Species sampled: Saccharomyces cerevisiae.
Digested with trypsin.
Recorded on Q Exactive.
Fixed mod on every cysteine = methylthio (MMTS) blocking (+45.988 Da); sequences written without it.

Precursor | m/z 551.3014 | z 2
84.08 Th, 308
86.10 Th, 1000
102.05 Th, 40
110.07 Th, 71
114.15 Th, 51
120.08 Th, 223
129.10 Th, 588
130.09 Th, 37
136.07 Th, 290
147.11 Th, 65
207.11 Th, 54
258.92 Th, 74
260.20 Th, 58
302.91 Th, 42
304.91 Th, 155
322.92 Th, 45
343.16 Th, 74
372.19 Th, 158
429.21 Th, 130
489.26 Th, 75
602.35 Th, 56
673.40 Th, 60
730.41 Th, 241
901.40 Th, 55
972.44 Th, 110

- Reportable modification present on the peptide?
  Yes (cyclisation to pyroglutamate on the N-terminus).

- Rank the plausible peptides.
  (pyro)-QFLGAINDIK
Confidence in the match: almost certain, 99%
Other contenders: none

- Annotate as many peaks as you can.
  86.10 -> Imm-L/I; 129.10 -> y(1)-H2O; 84.08 -> Imm-K-NH3; 730.41 -> y(7); 120.08 -> Imm-F; 372.19 -> b(3); 429.21 -> b(4); 489.26 -> y(4); 343.16 -> int(IND); 147.11 -> y(1); 260.20 -> y(2); 602.35 -> y(5); 130.09 -> y(1)-NH3

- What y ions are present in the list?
  y1, y2, y4, y5 and y7.

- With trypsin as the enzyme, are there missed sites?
  None present.